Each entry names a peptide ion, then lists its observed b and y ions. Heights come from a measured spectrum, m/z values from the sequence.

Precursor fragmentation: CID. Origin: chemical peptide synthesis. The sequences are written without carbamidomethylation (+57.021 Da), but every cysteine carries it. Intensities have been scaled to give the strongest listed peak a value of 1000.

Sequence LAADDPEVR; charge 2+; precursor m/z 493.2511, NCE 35
(175.119, 24) [y1]
(185.128, 261) [b2]
(250.645, 2) [y4++]
(256.166, 66) [b3]
(274.187, 96) [y2]
(308.158, 6) [y5++]
(365.672, 1) [y6++]
(371.193, 101) [b4]
(401.190, 126) [y7++]
(403.230, 8) [y3]
(436.709, 53) [y8++]
(486.219, 170) [b5]
(500.283, 272) [y4]
(583.272, 3) [b6]
(615.310, 178) [y5]
(712.315, 48) [b7]
(730.337, 247) [y6]
(801.374, 1000) [y7]
(811.383, 35) [b8]
(872.411, 102) [y8]

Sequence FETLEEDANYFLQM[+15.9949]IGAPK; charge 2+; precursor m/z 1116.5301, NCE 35
(315.203, 40) [y3]
(372.224, 247) [y4]
(378.166, 30) [b3]
(485.308, 139) [y5]
(491.250, 25) [b4]
(592.313, 23) [y10++]
(620.293, 61) [b5]
(632.344, 259) [y6]
(649.334, 15) [y11++]
(684.853, 5) [y12++]
(742.366, 43) [y13++]
(749.335, 64) [b6]
(760.402, 487) [y7]
(864.362, 145) [b7]
(873.486, 564) [y8]
(927.951, 36) [y16++]
(935.399, 126) [b8]
(1020.555, 1000) [y9]
(1042.996, 19) [y18++]
(1049.442, 210) [b9]
(1183.618, 609) [y10]
(1212.505, 357) [b10]
(1297.661, 515) [y11]
(1359.574, 180) [b11]
(1368.698, 324) [y12]
(1472.658, 209) [b12]
(1483.725, 390) [y13]
(1600.717, 131) [b13]
(1612.768, 313) [y14]
(1741.810, 161) [y15]
(1747.752, 90) [b14]
(1854.894, 23) [y16]
(1860.836, 319) [b15]
(1917.858, 280) [b16]
(1955.942, 16) [y17]
(1988.895, 581) [b17]

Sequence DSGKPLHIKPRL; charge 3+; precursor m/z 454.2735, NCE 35
(132.102, 1) [y1]
(193.132, 2) [y3++]
(203.066, 59) [b2]
(243.121, 6) [b5++]
(257.179, 15) [y4++]
(260.088, 7) [b3]
(288.203, 12) [y2]
(299.663, 2) [b6++]
(313.721, 117) [y5++]
(368.193, 289) [b7++]
(382.250, 160) [y6++]
(385.256, 330) [y3]
(388.183, 26) [b4]
(424.735, 50) [b8++]
(438.793, 37) [y7++]
(485.235, 6) [b5]
(487.319, 1000) [y8++]
(513.351, 348) [y4]
(551.366, 137) [y9++]
(579.877, 452) [y10++]
(598.320, 52) [b6]
(615.359, 14) [b11++]
(623.393, 53) [y11++]
(626.435, 284) [y5]
(735.378, 126) [b7]
(763.494, 27) [y6]
(848.462, 23) [b8]
(876.578, 3) [y7]
(973.631, 12) [y8]
(976.557, 1) [b9]

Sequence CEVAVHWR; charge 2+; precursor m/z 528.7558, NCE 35
(175.119, 64) [y1]
(290.081, 511) [b2]
(299.166, 33) [y4++]
(334.685, 31) [y5++]
(348.660, 2) [b6++]
(361.198, 529) [y2]
(384.219, 186) [y6++]
(389.149, 550) [b3]
(448.741, 38) [y7++]
(460.186, 318) [b4]
(498.257, 844) [y3]
(559.254, 122) [b5]
(597.326, 505) [y4]
(668.363, 1000) [y5]
(696.313, 301) [b6]
(767.431, 826) [y6]
(882.393, 96) [b7]
(896.474, 21) [y7]

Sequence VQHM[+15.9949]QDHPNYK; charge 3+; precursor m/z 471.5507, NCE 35
(147.113, 3) [y1]
(183.100, 8) [b3++]
(228.134, 102) [b2]
(256.618, 1) [b4++]
(261.140, 9) [y4++]
(310.176, 12) [y2]
(320.647, 1) [b5++]
(329.669, 55) [y5++]
(365.193, 21) [b3]
(378.161, 16) [b6++]
(387.182, 6) [y6++]
(424.219, 14) [y3]
(446.690, 73) [b7++]
(495.217, 2) [b8++]
(512.229, 6) [b4]
(521.272, 107) [y4]
(524.729, 95) [y8++]
(552.238, 48) [b9++]
(593.259, 1000) [y9++]
(633.770, 74) [b10++]
(640.287, 18) [b5]
(657.288, 41) [y10++]
(658.331, 50) [y5]
(755.314, 24) [b6]
(773.358, 3) [y6]
(892.373, 4) [b7]
(901.416, 7) [y7]
(1048.452, 3) [y8]
(1103.469, 1) [b9]

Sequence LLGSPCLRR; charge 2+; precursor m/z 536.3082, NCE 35
(175.119, 725) [y1]
(227.175, 424) [b2]
(284.197, 122) [b3]
(302.671, 24) [y4++]
(331.220, 49) [y2]
(351.197, 522) [y5++]
(371.229, 129) [b4]
(394.713, 273) [y6++]
(423.224, 882) [y7++]
(444.304, 83) [y3]
(449.252, 68) [b8++]
(468.282, 52) [b5]
(479.766, 615) [y8++]
(604.335, 71) [y4]
(628.312, 37) [b6]
(701.388, 369) [y5]
(741.396, 27) [b7]
(788.420, 36) [y6]
(845.441, 338) [y7]
(897.497, 1000) [b8]
(958.525, 20) [y8]

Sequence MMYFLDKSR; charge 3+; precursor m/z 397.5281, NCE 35
(131.579, 1) [y2++]
(175.119, 3) [y1]
(195.627, 10) [y3++]
(253.140, 3) [y4++]
(262.151, 11) [y2]
(263.088, 98) [b2]
(309.682, 7) [y5++]
(383.216, 66) [y6++]
(390.246, 23) [y3]
(426.152, 5) [b3]
(464.748, 835) [y7++]
(465.217, 473) [b7++]
(505.273, 13) [y4]
(530.268, 1000) [y8++]
(573.220, 2) [b4]
(618.357, 16) [y5]
(686.304, 1) [b5]
(765.425, 6) [y6]
(801.331, 2) [b6]
(928.489, 1) [y7]
(929.426, 1) [b7]

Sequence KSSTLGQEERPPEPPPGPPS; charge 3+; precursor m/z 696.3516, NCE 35
(203.103, 20) [y2]
(216.134, 1) [b2]
(259.153, 1) [b5++]
(300.155, 118) [y3]
(303.166, 1) [b3]
(351.693, 2) [b7++]
(357.177, 7) [y4]
(416.214, 1) [b8++]
(454.230, 30) [y5]
(480.735, 6) [b9++]
(517.298, 3) [b5]
(551.282, 24) [y6]
(558.786, 79) [b10++]
(564.296, 8) [y11++]
(574.320, 7) [b6]
(607.312, 8) [b11++]
(648.335, 238) [y7]
(655.839, 26) [b12++]
(702.378, 2) [b7]
(720.360, 592) [b13++]
(757.368, 1) [y14++]
(768.886, 50) [b14++]
(777.378, 2) [y8]
(785.878, 3) [y15++]
(817.413, 88) [b15++]
(831.421, 3) [b8]
(842.420, 2) [y16++]
(865.939, 44) [b16++]
(874.430, 2) [y9]
(894.450, 1000) [b17++]
(936.460, 7) [y18++]
(942.976, 263) [b18++]
(960.463, 5) [b9]
(971.483, 41) [y10]
(979.976, 14) [y19++]
(1116.564, 2) [b10]
(1127.584, 1) [y11]
(1213.617, 1) [b11]
(1439.713, 1) [b13]

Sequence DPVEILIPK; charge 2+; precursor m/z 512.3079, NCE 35
(147.113, 13) [y1]
(213.087, 99) [b2]
(244.166, 720) [y2]
(292.213, 2) [y5++]
(312.155, 275) [b3]
(356.734, 6) [y6++]
(357.250, 688) [y3]
(406.268, 293) [y7++]
(441.198, 299) [b4]
(454.794, 255) [y8++]
(470.334, 218) [y4]
(554.282, 257) [b5]
(583.418, 510) [y5]
(667.366, 874) [b6]
(712.460, 915) [y6]
(780.450, 1000) [b7]
(811.529, 380) [y7]
(877.503, 20) [b8]
(908.582, 1) [y8]

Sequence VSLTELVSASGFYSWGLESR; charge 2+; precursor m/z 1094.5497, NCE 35
(391.194, 73) [y3]
(401.239, 8) [b4]
(504.278, 65) [y4]
(530.282, 31) [b5]
(561.299, 434) [y5]
(601.285, 18) [y10++]
(643.366, 131) [b6]
(680.320, 10) [y12++]
(723.836, 5) [y13++]
(742.435, 138) [b7]
(747.378, 394) [y6]
(773.370, 46) [y14++]
(829.467, 59) [b8]
(829.912, 59) [y15++]
(834.410, 727) [y7]
(894.434, 67) [y16++]
(900.504, 124) [b9]
(987.536, 116) [b10]
(997.474, 639) [y8]
(1044.557, 89) [b11]
(1045.016, 89) [y19++]
(1144.542, 324) [y9]
(1191.626, 165) [b12]
(1201.564, 865) [y10]
(1288.596, 1000) [y11]
(1354.689, 216) [b13]
(1359.633, 389) [y12]
(1441.721, 108) [b14]
(1446.665, 925) [y13]
(1545.733, 175) [y14]
(1627.800, 75) [b15]
(1658.817, 82) [y15]
(1684.822, 54) [b16]
(1787.860, 18) [y16]
(1797.906, 60) [b17]
(1888.908, 4) [y17]

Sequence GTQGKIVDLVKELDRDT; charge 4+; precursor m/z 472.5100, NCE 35
(159.076, 33) [b2]
(235.092, 2) [y2]
(236.629, 1) [b5++]
(287.135, 10) [b3]
(292.819, 9) [y7+++]
(293.171, 9) [b6++]
(310.156, 6) [y5++]
(325.842, 10) [y8+++]
(342.706, 64) [b7++]
(344.156, 13) [b4]
(363.536, 24) [y9+++]
(374.677, 5) [y6++]
(380.564, 2) [b11+++]
(391.194, 40) [y3]
(400.219, 29) [b8++]
(401.879, 32) [y10+++]
(423.578, 7) [b12+++]
(434.902, 45) [y11+++]
(438.725, 48) [y7++]
(461.273, 10) [b13+++]
(472.251, 2) [b5]
(472.596, 2) [y12+++]
(488.259, 115) [y8++]
(499.615, 3) [b14+++]
(506.221, 27) [y4]
(506.295, 27) [b10++]
(515.294, 9) [y13+++]
(534.302, 535) [y14+++]
(544.801, 132) [y9++]
(551.649, 10) [b15+++]
(576.988, 1000) [y15+++]
(585.336, 48) [b6]
(589.992, 18) [b16+++]
(602.314, 364) [y10++]
(610.670, 19) [y16+++]
(619.305, 14) [y5]
(634.864, 18) [b12++]
(651.849, 89) [y11++]
(684.404, 17) [b7]
(691.406, 1) [b13++]
(708.391, 22) [y12++]
(748.347, 10) [y6]
(799.431, 12) [b8]
(876.442, 4) [y7]
(884.484, 1) [b16++]
(912.515, 1) [b9]
(975.511, 1) [y8]
(1011.583, 1) [b10]

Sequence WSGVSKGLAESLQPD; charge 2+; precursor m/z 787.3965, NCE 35
(231.098, 179) [y2]
(274.119, 3) [b2]
(331.140, 10) [b3]
(359.156, 38) [y3]
(408.224, 7) [b8++]
(430.208, 36) [b4]
(443.743, 4) [b9++]
(472.240, 15) [y4]
(508.264, 12) [b10++]
(517.241, 13) [b5]
(529.280, 62) [y10++]
(551.780, 28) [b11++]
(559.272, 52) [y5]
(608.322, 62) [b12++]
(622.330, 39) [y12++]
(645.336, 49) [b6]
(650.841, 34) [y13++]
(672.351, 608) [b13++]
(688.315, 81) [y6]
(694.357, 81) [y14++]
(702.357, 52) [b7]
(720.878, 367) [b14++]
(759.352, 326) [y7]
(815.441, 101) [b8]
(886.478, 76) [b9]
(929.457, 37) [y9]
(1015.521, 202) [b10]
(1057.552, 29) [y10]
(1102.553, 29) [b11]
(1144.584, 82) [y11]
(1215.637, 176) [b12]
(1243.653, 3) [y12]
(1300.674, 18) [y13]
(1343.695, 1000) [b13]
(1387.706, 4) [y14]

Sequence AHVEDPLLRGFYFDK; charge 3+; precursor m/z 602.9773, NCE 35
(205.108, 5) [y3++]
(209.103, 139) [b2]
(219.111, 5) [b4++]
(262.140, 35) [y2]
(308.172, 89) [b3]
(325.151, 13) [b6++]
(360.174, 10) [y5++]
(409.208, 12) [y3]
(437.214, 18) [b4]
(438.235, 21) [b8++]
(516.285, 19) [b9++]
(523.277, 23) [y8++]
(544.796, 20) [b10++]
(552.241, 477) [b5]
(572.271, 41) [y4]
(618.330, 19) [b11++]
(628.345, 979) [y10++]
(685.859, 91) [y11++]
(699.862, 16) [b12++]
(719.340, 12) [y5]
(750.380, 338) [y12++]
(762.378, 22) [b7]
(773.396, 66) [b13++]
(776.361, 27) [y6]
(799.914, 1000) [y13++]
(830.910, 84) [b14++]
(868.444, 2) [y14++]
(875.462, 15) [b8]
(932.462, 7) [y7]
(1031.563, 14) [b9]
(1045.547, 4) [y8]
(1088.585, 2) [b10]
(1235.653, 1) [b11]
(1255.683, 2) [y10]
(1398.716, 1) [b12]